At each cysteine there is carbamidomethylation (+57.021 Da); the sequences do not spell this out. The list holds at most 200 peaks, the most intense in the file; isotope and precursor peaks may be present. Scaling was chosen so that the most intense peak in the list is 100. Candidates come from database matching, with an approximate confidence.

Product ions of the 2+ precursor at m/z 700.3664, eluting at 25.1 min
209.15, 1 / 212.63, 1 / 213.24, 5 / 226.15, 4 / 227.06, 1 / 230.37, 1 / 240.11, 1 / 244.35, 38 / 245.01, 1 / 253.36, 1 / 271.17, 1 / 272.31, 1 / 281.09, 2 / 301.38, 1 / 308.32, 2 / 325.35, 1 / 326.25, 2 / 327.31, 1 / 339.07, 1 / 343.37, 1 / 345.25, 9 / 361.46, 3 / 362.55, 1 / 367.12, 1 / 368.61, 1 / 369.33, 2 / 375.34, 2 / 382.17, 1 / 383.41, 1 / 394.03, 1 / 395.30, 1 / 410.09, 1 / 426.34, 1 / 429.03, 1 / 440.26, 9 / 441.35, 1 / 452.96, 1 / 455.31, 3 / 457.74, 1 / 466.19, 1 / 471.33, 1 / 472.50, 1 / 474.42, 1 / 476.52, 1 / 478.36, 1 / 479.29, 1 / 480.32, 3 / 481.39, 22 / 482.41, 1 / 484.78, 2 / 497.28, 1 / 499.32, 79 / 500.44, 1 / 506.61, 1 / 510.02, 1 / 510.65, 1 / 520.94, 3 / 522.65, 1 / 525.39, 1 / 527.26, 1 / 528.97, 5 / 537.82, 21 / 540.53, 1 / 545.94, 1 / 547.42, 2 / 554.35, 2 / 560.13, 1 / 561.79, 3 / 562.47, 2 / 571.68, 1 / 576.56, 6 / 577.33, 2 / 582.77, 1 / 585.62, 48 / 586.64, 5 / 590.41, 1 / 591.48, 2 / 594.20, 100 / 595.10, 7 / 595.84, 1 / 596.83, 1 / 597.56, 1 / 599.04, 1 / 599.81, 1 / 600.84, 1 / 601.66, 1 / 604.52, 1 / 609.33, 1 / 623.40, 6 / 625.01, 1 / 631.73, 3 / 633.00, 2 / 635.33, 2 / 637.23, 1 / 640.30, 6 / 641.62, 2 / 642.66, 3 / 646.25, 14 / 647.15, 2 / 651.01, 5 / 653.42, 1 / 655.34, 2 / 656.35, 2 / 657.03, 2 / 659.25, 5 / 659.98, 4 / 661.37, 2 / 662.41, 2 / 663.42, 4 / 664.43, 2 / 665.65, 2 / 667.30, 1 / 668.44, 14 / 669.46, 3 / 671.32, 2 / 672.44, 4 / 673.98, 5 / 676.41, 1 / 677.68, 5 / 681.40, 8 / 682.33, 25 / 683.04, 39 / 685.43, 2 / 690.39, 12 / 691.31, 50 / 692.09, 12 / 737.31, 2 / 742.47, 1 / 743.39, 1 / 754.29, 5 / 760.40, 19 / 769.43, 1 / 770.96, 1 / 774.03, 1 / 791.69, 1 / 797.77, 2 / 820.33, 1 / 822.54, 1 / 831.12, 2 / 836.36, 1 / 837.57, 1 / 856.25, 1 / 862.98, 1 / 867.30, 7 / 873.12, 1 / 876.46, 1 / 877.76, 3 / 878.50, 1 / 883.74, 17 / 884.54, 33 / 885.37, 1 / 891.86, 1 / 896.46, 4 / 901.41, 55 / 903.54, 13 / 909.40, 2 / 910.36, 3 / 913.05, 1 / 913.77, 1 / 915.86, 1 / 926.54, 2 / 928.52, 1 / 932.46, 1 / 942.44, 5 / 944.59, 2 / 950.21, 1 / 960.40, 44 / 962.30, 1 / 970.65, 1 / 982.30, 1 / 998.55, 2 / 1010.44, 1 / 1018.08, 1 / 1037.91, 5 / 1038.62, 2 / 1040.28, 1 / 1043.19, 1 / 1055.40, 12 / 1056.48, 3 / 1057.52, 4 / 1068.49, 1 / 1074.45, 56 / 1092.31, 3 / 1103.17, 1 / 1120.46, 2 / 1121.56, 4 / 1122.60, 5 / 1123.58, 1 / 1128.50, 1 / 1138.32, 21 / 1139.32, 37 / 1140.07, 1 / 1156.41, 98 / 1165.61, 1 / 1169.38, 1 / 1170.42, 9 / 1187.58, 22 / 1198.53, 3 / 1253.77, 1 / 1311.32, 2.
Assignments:
594.20: y11^2+
1156.41: b11
499.32: y5
1074.45: y10
901.41: b8
691.31: parent-H2O^2+
960.40: y9
244.35: y2
1187.58: y11
537.82: y10^2+
760.40: y7
646.25: y6
903.54: y8
1055.40: b10
345.25: y3
1170.42: y11-NH3
440.26: b4
640.30: b6
623.40: b6-NH3
754.29: b7
213.24: b2
942.44: y9-H2O
226.15: y2-H2O
1057.52: y10-NH3
480.32: b5-NH3
737.31: b7-NH3
647.15: y6 iso1
441.35: b4 iso1
500.44: y5 iso1
Proposed peptide: VIINGE[Methyl]NM[Oxidation]PGTPK, 90%
Precursor mass error: +0.4 ppm
Intensity explained: 55%
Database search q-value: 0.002
Observed mass: 1398.718 Da
Stretches of unproven order: V1-I2, P9-G10, P12-K13

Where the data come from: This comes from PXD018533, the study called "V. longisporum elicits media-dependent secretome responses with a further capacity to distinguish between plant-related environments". The sample was sourced from Verticillium longisporum. The sample: strain: Vl43; material: culture supernatant (exoproteome); medium: simulated xylem medium; time: 4 days in test medium after 4 days pre-culture. Proteins were proteolysed with trypsin. Acquisition: CID on LTQ Orbitrap Velos. Fragment tolerance: 0.5 m/z.